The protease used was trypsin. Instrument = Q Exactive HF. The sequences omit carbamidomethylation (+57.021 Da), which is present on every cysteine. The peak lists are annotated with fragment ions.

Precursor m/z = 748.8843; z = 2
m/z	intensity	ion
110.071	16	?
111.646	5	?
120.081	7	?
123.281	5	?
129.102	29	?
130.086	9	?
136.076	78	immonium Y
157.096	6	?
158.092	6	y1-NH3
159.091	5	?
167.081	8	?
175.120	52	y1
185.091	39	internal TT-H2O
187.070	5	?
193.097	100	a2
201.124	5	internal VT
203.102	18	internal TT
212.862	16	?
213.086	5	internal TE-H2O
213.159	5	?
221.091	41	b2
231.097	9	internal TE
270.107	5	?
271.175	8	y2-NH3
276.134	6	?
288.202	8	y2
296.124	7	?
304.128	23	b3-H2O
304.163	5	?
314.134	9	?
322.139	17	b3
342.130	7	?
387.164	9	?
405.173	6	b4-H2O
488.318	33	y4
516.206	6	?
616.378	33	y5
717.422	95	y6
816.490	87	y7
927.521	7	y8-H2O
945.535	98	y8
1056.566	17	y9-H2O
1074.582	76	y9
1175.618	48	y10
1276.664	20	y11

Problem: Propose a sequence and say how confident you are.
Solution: GYTTEEVTQSILR (99%)

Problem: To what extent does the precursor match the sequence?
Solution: Against the calculated m/z of 748.8832, the error is +1.5 ppm.

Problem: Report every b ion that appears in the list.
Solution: b2 and b3.